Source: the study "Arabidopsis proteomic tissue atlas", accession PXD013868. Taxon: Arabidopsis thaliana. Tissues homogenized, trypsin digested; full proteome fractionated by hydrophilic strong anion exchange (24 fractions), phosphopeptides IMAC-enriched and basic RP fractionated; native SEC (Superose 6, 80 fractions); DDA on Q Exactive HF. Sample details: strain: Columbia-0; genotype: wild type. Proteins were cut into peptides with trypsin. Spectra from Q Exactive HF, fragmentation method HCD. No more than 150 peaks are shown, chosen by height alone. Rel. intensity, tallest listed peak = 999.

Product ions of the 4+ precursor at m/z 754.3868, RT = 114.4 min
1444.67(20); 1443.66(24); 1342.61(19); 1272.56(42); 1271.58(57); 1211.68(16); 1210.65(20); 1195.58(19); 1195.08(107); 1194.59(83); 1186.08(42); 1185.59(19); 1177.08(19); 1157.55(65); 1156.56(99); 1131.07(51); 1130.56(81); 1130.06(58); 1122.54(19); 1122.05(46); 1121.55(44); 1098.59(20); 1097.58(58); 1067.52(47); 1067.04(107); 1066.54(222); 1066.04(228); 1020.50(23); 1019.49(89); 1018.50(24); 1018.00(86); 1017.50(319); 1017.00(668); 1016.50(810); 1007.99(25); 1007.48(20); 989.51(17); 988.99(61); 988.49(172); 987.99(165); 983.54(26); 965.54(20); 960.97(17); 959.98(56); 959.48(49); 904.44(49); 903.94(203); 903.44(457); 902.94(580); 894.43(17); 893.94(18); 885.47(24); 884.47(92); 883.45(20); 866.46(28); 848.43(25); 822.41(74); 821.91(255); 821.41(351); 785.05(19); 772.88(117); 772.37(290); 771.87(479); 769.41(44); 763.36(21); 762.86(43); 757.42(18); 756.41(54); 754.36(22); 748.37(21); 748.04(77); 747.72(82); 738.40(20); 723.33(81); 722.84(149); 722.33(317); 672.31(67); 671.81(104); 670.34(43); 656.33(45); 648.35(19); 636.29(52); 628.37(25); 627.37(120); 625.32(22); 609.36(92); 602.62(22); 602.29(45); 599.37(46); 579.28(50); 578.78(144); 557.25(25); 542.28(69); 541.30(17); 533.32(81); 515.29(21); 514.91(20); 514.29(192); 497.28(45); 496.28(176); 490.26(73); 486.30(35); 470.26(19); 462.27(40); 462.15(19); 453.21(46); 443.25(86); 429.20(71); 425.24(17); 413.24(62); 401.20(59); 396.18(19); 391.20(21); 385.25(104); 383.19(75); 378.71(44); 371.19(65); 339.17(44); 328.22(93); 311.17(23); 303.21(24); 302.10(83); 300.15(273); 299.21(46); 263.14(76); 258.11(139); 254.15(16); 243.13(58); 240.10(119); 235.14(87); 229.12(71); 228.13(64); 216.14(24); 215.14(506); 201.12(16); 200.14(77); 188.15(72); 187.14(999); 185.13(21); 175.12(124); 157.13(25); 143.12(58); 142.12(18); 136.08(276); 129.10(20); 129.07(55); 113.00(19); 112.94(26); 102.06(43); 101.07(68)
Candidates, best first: {"TILDAIEQVGGIYVVTADHGNAEDMVKR": "99%"}
Mods: none | Mass error: +0.1 ppm | Intensity explained: 88% | Bonds covered: 23 of 27 | Stretches of unproven order: T1-I2, G20-N21, A22-E23, M25-V26
Assigned peaks: 101.07: imm Q, 102.06: imm E, 136.08: imm Y, 157.13: int(AI-CO), 175.12: y1, 185.13: int(AI), 187.14: a2, 188.15: a2 13C, 200.14: int(QV-CO), 201.12: int(VT), 215.14: b2, 216.14: b2 13C, 228.13: int(QV), 229.12: int(LD), 235.14: int(YV-CO), 240.10: int(EQ-H2O), 243.13: int(IE), 258.11: int(EQ), 263.14: int(YV), 300.15: int(LDA), 303.21: y2, 328.22: b3, 371.19: int(IEQ), 391.20: int(GGIY), 413.24: int(ILDA), 425.24: b4-H2O, 429.20: int(DAIE), 443.25: b4, 470.26: int(IEQV), 496.28: b5-H2O, 497.28: b5-H2O 13C, 514.29: b5, 514.91: y14^3, 515.29: b5 13C, 533.32: y4, 578.78: y10^2, 579.28: y10^2 13C, 599.37: a6, 602.29: y16^3, 602.62: y16^3 13C, 609.36: b6-H2O, 627.37: b6, 636.29: y11^2, 648.35: y5, 671.81: y12^2, 672.31: y12^2 13C, 722.33: y13^2, 722.84: y13^2 13C, 723.33: y13^2 13C2, 738.40: b7-H2O, 756.41: b7, 757.42: b7 13C, 762.86: y14-H2O^2, 763.36: y14-H2O^2 13C, 771.87: y14^2, 772.37: y14^2 13C, 772.88: y14^2 13C2, 821.41: y15^2, 821.91: y15^2 13C, 822.41: y15^2 13C2, 848.43: y7, 866.46: b8-H2O, 884.47: b8, 885.47: b8 13C, 893.94: y16-H2O^2, 902.94: y16^2, 903.44: y16^2 13C, 903.94: y16^2 13C2, 904.44: y16^2 13C3, 959.48: y17^2, 959.98: y17^2 13C, 965.54: b9-H2O, 983.54: b9, 987.99: y18^2, 988.49: y18^2 13C, 988.99: y18^2 13C2, 989.51: b19-H2O^2, 1007.48: y19-H2O^2, 1007.99: y19-NH3^2, 1016.50: y19^2, 1017.00: y19^2 13C, 1017.50: y19^2 13C2, 1018.00: y19^2 13C3, 1019.49: y9, 1020.50: y9 13C, 1066.04: y20^2, 1066.54: y20^2 13C, 1067.04: y20^2 13C2, 1097.58: b11, 1098.59: b11 13C, 1121.55: y21-NH3^2, 1122.05: y21-NH3^2 13C, 1130.06: y21^2, 1130.56: y21^2 13C, 1131.07: y21^2 13C2, 1156.56: y10, 1185.59: y22-H2O^2, 1186.08: y22-NH3^2, 1194.59: y22^2, 1195.08: y22^2 13C, 1195.58: y22^2 13C2, 1210.65: b12, 1271.58: y11, 1342.61: y12, 1443.66: y13, 1444.67: y13 13C